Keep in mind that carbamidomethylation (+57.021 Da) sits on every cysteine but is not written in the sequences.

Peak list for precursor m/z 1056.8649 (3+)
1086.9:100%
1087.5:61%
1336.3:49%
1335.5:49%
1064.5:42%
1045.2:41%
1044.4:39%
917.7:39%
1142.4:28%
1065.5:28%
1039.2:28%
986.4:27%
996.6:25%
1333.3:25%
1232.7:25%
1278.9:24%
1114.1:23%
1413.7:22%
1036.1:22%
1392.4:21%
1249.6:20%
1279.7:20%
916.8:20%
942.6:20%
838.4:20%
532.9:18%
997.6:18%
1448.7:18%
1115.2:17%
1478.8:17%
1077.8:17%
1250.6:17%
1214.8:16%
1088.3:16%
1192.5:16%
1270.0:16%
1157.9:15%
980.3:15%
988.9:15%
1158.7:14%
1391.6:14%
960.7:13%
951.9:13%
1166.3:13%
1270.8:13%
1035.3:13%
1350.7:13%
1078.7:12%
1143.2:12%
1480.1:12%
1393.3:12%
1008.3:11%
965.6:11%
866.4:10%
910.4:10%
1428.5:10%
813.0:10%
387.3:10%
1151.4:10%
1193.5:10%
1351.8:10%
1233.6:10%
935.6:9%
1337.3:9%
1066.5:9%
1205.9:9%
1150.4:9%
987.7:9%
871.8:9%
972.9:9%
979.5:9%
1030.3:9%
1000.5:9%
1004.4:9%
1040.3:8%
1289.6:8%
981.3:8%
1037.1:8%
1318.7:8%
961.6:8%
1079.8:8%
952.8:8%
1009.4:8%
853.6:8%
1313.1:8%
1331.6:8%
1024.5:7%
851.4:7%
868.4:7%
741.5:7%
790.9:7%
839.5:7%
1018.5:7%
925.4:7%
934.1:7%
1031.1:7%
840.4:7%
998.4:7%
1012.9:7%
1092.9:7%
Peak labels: y6 = 838.4 | y8 +PE = 1064.5 | y8^2 = 532.9 | y10 +GA = 1192.5 | y11 +G = 1249.6 | y12 +T = 1350.7 | y17^2 = 965.6 | y20^2 +PSI = 1114.1 | y22^2 +NS = 1214.8 | y23^2 +Q = 1278.9 | y24^2 +L = 1335.5 | y25^2 +I = 1391.6 | b3 +CLL = 387.3 | b6 +ILQ = 741.5 | b8 +NS = 942.6 | b15^2 = 853.6 | b17^2 +LT = 960.7 | b22^2 = 1166.3 | b20-18^2 = 1044.4 | y21^2 or b22-17^2 = 1157.9 | y6 M+1 = 839.5 | y10 M+1 = 1193.5 | y11 M+1 = 1250.6 | y12 M+1 = 1351.8
Matches: {"CLLILQNSPSIHTLDLTGGAPELCDQFR": 0.99}
Elemental formula: C137H222N38O44S2
Precursor error: -0.5 ppm
Backbone bonds with an ion: 12 of 27
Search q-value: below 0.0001

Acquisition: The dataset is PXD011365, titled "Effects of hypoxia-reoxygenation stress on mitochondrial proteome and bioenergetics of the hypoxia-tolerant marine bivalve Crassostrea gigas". Organism(s): Magallana gigas. Recorded for this sample: material: gill mitochondria; extract: phosphoprotein-enriched mitochondrial proteins. Enzyme used for proteolysis: trypsin. Fragment m/z values are accurate only to about 0.5.